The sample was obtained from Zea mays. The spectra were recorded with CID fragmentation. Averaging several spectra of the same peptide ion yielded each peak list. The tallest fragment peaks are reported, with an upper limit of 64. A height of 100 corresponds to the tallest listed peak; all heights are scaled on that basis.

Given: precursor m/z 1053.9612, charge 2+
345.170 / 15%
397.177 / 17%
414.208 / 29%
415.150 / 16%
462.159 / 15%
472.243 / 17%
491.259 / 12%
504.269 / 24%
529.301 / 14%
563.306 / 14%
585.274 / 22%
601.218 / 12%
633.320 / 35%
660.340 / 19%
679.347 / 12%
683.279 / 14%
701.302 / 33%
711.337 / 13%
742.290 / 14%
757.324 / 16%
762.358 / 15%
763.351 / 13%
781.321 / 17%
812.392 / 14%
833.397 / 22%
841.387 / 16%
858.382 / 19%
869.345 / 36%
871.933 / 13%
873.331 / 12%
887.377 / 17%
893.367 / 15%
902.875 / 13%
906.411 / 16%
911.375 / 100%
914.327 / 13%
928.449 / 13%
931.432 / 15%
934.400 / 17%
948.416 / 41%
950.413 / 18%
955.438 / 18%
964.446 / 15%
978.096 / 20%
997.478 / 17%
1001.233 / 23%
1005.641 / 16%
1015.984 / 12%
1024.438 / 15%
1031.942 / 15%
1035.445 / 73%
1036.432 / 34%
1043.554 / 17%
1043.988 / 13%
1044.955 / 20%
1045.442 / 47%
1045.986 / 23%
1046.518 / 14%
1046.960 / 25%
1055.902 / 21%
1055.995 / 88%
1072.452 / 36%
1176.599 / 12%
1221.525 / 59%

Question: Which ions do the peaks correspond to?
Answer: 911.375 -> y15++ | 1035.445 -> y9 | 1221.525 -> y10 | 1045.442 -> precursor-NH3++ | 948.416 -> y8 | 1072.452 -> b8 | 869.345 -> b7-NH3 | 633.320 -> y5 | 1036.432 -> y9 13C | 414.208 -> b3 | 504.269 -> y4 | 833.397 -> y7 | 585.274 -> b5 | 1044.955 -> precursor-H2O++ | 397.177 -> b3-NH3 | 415.150 -> QGND internal | 762.358 -> y6 | 683.279 -> b6-NH3 | 763.351 -> y6 13C | 902.875 -> y15-NH3++

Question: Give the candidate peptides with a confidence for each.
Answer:
1. WVQGNDWWSDAEESELR | confident, 99%